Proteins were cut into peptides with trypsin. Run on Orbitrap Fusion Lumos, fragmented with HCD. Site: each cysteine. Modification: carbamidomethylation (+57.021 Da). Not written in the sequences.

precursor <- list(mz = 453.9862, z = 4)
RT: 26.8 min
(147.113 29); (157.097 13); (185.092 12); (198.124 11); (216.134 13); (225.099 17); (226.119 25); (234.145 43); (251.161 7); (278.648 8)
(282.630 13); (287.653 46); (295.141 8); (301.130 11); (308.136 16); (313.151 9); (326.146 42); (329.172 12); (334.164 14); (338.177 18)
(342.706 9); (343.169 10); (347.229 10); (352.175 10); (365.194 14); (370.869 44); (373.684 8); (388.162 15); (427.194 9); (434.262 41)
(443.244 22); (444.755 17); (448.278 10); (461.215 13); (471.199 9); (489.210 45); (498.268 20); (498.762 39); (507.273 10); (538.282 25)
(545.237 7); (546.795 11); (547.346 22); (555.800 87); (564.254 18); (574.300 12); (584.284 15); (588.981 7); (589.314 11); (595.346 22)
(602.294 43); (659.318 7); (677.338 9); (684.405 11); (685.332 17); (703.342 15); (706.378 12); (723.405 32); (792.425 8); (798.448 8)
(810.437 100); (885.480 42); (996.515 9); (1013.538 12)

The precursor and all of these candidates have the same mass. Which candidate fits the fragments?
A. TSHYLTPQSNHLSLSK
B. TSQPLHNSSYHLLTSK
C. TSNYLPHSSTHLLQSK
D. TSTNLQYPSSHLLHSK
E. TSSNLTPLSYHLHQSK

A, namely TSHYLTPQSNHLSLSK. b and y ions with a match: 19 for A, 3 for B, 2 for C, 2 for D and 2 for E.

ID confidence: 99%
Ion assignments: 147.113 [y1+] | 198.124 [int PQ-CO] | 216.134 [y2-H2O+] | 225.099 [int SH] | 226.119 [int PQ] | 234.145 [y2+] | 295.141 [int PQS-H2O] | 301.130 [int HY] | 308.136 [b3-H2O+] | 313.151 [int PQS] | 326.146 [b3+] | 342.706 [y6++] | 343.169 [b6-H2O++] | 347.229 [y3+] | 352.175 [b6++] | 365.194 [int NHL] | 370.869 [y10+++] | 388.162 [int SHY] | 427.194 [int PQSN] | 434.262 [y4+] | 443.244 [y8++] | 461.215 [a4+] | 471.199 [b4-H2O+] | 489.210 [b4+] | 498.268 [y9-H2O++] | 498.762 [y9-NH3++] | 507.273 [y9++] | 546.795 [y10-H2O++] | 547.346 [y5+] | 555.800 [y10++] | 564.254 [int PQSNH] | 574.300 [a5+] | 584.284 [b5-H2O+] | 602.294 [b5+] | 677.338 [int PQSNHL] | 684.405 [y6+] | 685.332 [b6-H2O+] | 703.342 [b6+] | 798.448 [y7+] | 885.480 [y8+] | 996.515 [y9-NH3+] | 1013.538 [y9+]